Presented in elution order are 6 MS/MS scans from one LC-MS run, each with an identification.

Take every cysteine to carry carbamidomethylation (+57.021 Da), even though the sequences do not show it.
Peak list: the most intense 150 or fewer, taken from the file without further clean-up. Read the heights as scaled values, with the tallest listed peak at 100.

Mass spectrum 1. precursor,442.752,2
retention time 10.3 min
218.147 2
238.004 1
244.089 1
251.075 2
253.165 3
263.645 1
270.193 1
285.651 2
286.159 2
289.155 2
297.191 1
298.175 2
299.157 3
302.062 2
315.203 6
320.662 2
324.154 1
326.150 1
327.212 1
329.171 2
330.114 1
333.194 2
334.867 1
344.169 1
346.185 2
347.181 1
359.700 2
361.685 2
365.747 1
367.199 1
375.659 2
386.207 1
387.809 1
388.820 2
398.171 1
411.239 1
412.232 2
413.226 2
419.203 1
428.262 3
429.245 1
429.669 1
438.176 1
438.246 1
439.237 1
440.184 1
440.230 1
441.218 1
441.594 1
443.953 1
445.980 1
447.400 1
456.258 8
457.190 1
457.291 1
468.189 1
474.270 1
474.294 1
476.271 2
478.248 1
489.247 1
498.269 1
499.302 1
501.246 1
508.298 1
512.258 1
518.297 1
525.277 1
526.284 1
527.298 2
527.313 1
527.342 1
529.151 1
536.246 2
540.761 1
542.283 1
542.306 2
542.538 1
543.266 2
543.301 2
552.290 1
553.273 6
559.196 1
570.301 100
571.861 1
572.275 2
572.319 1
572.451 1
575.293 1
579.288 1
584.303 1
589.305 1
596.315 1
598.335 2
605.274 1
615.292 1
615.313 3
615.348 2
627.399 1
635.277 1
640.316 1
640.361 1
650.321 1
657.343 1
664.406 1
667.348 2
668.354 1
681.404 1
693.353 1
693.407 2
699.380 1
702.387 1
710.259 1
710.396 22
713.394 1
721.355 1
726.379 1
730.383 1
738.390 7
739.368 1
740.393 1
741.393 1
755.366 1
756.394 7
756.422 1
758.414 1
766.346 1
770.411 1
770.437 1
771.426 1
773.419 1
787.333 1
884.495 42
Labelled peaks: 218.147 y2, 315.203 y3, 429.245 y4, 615.313 y6, 386.207 y7++, 270.193 b2, 327.212 b3, 456.258 b4, 570.301 b5, 285.651 b5++, 667.348 b6, 738.390 b7, 297.191 y3-H2O, 298.175 y3-NH3, 299.157 y6-H2O++, 253.165 b2-NH3, 438.246 b4-H2O, 439.237 b4-NH3, 552.290 b5-H2O, 553.273 b5-NH3, 650.321 b6-NH3, 721.355 b7-NH3, 428.262 a4, 542.306 a5, 710.396 a7, 884.495 p
Sequence: IRGENPAK
Est. probability: 99%
Other possibilities: none

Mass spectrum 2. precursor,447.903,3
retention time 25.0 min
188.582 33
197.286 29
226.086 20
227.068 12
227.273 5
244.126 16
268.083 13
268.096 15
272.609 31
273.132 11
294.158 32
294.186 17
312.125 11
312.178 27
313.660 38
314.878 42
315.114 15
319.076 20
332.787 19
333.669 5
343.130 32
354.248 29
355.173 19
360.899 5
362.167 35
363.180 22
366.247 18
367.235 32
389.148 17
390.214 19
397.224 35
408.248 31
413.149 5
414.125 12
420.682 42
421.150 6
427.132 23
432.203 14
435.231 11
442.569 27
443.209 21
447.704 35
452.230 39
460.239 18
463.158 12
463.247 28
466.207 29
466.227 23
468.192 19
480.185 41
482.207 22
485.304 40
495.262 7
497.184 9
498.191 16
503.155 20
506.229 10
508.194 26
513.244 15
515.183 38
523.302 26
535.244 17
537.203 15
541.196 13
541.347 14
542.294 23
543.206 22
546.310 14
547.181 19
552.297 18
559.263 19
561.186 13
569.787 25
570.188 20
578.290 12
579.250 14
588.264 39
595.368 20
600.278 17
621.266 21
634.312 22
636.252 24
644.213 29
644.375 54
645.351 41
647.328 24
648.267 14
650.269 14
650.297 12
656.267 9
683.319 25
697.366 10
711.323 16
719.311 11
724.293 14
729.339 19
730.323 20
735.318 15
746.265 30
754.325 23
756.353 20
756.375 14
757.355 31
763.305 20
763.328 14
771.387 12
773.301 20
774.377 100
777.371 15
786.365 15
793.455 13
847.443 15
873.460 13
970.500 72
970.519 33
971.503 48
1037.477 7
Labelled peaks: 485.304 y5, 645.351 y6, 774.377 y7, 873.460 y8, 970.500 y9, 697.366 b6, 506.229 b9++, 756.375 y7-H2O, 757.355 y7-NH3, 569.787 y11-NH3++, 355.173 b3-NH3, 452.230 b4-NH3, 420.682 b7-NH3++, 971.503 y9 isotope
Sequence: WGKPVECGPALK
Est. probability: 90%
Other possibilities: none

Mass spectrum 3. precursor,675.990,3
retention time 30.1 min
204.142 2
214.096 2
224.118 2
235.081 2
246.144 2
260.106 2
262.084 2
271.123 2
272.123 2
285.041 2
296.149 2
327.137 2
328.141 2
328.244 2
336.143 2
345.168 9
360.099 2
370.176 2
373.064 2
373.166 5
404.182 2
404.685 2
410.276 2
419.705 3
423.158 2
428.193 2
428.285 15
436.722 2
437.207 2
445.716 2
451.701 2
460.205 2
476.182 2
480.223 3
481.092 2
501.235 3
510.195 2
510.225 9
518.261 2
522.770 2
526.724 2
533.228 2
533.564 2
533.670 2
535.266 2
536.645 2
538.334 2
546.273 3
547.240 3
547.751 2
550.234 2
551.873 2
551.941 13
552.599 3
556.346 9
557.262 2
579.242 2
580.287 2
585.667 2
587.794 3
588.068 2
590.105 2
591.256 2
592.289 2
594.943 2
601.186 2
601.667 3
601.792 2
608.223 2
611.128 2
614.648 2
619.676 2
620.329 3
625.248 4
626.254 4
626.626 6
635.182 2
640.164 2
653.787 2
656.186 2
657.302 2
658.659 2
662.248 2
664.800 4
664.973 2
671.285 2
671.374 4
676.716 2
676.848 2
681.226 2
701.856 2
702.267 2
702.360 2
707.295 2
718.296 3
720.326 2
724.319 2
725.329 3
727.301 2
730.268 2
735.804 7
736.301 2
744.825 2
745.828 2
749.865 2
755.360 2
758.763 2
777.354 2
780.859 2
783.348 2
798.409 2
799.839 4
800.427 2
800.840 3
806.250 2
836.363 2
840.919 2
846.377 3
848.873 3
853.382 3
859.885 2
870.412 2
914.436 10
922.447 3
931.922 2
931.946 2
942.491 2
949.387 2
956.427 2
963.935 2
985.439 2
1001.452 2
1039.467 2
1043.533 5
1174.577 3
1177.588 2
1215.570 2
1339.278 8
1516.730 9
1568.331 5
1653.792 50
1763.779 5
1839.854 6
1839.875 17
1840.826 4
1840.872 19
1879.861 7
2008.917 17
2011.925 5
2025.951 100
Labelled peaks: 428.285 y4, 556.346 y5, 671.374 y6, 1043.533 y9, 1174.577 y10, 587.794 y10++, 1516.730 y13, 1653.792 y14, 1839.875 y15, 373.166 b2, 510.225 b3, 625.248 b4, 724.319 b5, 735.804 b11++, 799.839 b12++, 1879.861 b15, 410.276 y4-H2O, 749.865 y13-H2O++, 547.751 b8-NH3++, 727.301 b11-NH3++, 931.922 b15-NH3++, 345.168 a2, 2025.951 p, 480.223 int. HDVQ, 736.301 b11++ isotope, 1840.872 y15 isotope
Sequence: WWHDVQMKDEDQPIAK
Est. probability: 99%
Other possibilities: none

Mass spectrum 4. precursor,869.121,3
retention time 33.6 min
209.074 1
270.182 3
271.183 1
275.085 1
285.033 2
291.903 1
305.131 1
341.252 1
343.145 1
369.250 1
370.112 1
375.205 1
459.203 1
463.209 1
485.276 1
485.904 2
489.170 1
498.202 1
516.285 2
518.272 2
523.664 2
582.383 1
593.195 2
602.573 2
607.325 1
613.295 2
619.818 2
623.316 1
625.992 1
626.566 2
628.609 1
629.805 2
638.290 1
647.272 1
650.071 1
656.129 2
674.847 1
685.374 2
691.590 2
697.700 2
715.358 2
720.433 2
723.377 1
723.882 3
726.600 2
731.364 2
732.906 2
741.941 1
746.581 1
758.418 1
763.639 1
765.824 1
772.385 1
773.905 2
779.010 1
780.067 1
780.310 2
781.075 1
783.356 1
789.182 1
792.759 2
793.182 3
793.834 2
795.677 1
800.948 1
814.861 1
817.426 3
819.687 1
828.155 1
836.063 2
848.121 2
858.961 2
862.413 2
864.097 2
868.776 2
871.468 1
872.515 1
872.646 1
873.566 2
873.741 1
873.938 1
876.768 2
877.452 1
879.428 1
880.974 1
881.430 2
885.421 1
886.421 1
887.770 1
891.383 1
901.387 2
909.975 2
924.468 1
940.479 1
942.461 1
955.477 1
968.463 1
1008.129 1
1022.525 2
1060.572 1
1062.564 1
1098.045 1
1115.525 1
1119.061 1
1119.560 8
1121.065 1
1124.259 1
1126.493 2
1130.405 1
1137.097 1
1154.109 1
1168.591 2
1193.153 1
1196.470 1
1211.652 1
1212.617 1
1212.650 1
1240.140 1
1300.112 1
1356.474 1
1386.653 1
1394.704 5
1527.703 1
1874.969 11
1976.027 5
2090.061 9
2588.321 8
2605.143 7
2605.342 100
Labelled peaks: 758.418 y8, 1211.652 y12, 674.847 y13++, 723.377 y14++, 773.905 y15++, 858.961 y17++, 1874.969 y19, 1976.027 y20, 2090.061 y21, 1119.061 y22++, 1168.591 y23++, 270.182 b3, 369.250 b4, 516.285 b5, 731.364 b7, 1394.704 b14, 924.468 b18++, 613.295 b6-NH3, 341.252 a4, 2605.342 p, 271.183 b3 isotope, 1212.650 y12 isotope
Sequence: VGLVM[Oxidation]NTGTGLTPHPEVQAAVNNAAK
Est. probability: 90%
Other possibilities: none

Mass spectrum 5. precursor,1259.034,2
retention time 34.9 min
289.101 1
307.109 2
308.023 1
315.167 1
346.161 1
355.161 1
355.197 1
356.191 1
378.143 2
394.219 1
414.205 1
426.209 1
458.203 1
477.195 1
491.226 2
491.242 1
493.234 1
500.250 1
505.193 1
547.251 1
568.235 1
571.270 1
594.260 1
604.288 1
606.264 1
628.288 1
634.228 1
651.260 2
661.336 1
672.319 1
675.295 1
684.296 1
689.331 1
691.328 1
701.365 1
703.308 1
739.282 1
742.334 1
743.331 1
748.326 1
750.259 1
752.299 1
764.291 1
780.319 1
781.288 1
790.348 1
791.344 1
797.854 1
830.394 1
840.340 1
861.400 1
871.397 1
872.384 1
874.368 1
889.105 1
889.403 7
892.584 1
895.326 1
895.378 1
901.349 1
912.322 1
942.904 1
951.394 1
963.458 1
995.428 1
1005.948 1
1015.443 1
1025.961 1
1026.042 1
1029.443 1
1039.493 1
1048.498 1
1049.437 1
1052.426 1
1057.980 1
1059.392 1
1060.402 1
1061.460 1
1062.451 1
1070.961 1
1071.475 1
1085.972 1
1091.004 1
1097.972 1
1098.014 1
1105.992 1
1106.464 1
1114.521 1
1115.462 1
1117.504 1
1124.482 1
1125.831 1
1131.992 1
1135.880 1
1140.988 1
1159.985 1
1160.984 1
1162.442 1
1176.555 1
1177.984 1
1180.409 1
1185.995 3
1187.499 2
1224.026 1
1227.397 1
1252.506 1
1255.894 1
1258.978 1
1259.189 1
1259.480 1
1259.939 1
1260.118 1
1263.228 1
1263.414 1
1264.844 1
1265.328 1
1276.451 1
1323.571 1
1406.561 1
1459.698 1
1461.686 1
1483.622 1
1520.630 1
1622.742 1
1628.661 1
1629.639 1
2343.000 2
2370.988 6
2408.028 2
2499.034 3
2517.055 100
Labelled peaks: 307.109 y2, 378.143 y3, 491.226 y4, 651.260 y5, 895.326 y7, 1628.661 y13, 995.428 y16++, 1052.426 y18++, 414.205 b5, 790.348 b9, 889.403 b10, 1622.742 b16, 1105.992 b21++, 2370.988 b22, 1185.995 b22++, 634.228 y5-NH3, 871.397 b10-H2O, 1061.460 b20-H2O++, 2343.000 a22, 2517.055 p
Sequence: AEAAAGGFDVPEKTDYDECLACQ
Est. probability: 90%
Other possibilities: none

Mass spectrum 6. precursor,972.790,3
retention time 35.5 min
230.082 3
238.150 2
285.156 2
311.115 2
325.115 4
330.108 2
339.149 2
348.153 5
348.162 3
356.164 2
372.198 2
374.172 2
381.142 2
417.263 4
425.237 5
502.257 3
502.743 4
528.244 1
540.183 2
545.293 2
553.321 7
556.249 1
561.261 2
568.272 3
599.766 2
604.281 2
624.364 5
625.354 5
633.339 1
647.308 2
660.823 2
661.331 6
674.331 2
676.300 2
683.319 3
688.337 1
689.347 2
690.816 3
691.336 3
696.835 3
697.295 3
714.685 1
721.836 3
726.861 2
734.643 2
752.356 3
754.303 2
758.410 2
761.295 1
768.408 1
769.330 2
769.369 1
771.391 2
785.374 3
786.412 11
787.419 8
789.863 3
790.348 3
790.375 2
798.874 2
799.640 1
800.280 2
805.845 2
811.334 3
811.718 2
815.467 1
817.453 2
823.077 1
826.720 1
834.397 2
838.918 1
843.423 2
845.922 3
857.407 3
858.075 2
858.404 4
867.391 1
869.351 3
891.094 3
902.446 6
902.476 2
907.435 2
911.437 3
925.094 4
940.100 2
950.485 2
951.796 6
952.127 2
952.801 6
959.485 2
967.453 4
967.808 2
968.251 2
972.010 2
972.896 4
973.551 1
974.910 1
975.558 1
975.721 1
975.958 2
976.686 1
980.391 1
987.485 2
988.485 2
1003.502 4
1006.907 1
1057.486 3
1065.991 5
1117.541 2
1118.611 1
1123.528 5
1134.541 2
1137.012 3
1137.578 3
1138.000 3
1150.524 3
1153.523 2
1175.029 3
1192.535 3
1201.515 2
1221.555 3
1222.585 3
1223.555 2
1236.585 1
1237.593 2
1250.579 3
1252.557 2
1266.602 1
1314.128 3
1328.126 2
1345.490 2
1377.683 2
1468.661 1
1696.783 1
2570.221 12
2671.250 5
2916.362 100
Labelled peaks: 553.321 y4, 624.364 y5, 902.446 y7, 1003.502 y8, 502.257 y8++, 1134.541 y9, 1221.555 y10, 660.823 y11++, 1377.683 y12, 689.347 y12++, 911.437 y18++, 1065.991 y21++, 1236.585 y24++, 348.162 b3, 786.412 b7, 843.423 b8, 1223.555 b12, 1468.661 b15, 798.874 b17++, 1057.486 y21-NH3++, 768.408 b7-H2O, 789.863 b17-H2O++, 1138.000 b23-H2O++, 2916.362 p, 787.419 b7 isotope
Sequence: VM[Oxidation]TPDLIGHDGASSAAGVSMTDYAHQIR
Est. probability: 90%
Other possibilities: none

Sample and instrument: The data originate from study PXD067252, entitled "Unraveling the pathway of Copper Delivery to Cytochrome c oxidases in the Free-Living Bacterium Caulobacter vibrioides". The sample originates from Caulobacter vibrioides NA1000. Experimental condition: strain: NA1000; material: whole cells. Protease for the digest: trypsin. Recorded on timsTOF Pro.